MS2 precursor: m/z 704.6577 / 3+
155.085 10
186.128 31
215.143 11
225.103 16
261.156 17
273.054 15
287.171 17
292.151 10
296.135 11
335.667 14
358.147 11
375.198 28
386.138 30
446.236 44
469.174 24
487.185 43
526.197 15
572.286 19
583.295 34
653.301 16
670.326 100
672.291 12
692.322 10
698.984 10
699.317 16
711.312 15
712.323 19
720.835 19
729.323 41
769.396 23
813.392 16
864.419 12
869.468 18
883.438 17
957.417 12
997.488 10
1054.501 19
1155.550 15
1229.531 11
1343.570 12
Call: C(pyrocam)ELTGKGPMTGNNVSHANNK 0.75
Neutral mass: 2110.951 Da
Assigned peaks:
y2	261.156
y3	375.198
y4	446.236
y5	583.295
y5²⁺	292.151
y6	670.326
y6²⁺	335.667
y7	769.396
y8	883.438
y9	997.488
y10	1054.501
y11	1155.550
y13²⁺	692.322
y14²⁺	720.835
y16²⁺	813.392
b2	273.054
b3	386.138
b4	487.185
b7	729.323
b9	957.417
b12	1229.531
b13	1343.570
y6-NH3	653.301
y14-NH3²⁺	712.323
b4-H2O	469.174
b5-H2O	526.197
b7-H2O	711.312
a3	358.147
precursor-NH3³⁺	698.984
int. TGK	287.171
int. SHA	296.135
precursor-NH3³⁺ M+1	699.317

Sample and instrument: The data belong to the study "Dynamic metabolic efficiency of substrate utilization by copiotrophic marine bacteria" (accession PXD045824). Species in the dataset: Alteromonas macleodii and Ruegeria pomeroyi DSS-3. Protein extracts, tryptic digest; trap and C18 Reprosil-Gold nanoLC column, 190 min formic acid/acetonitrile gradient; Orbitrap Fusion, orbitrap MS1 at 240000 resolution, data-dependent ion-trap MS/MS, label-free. The sample: strain: DSS-3; material: cells; medium: glucose + acetate. Enzymatic digestion was performed using trypsin. Mass spectrometer: Orbitrap Fusion.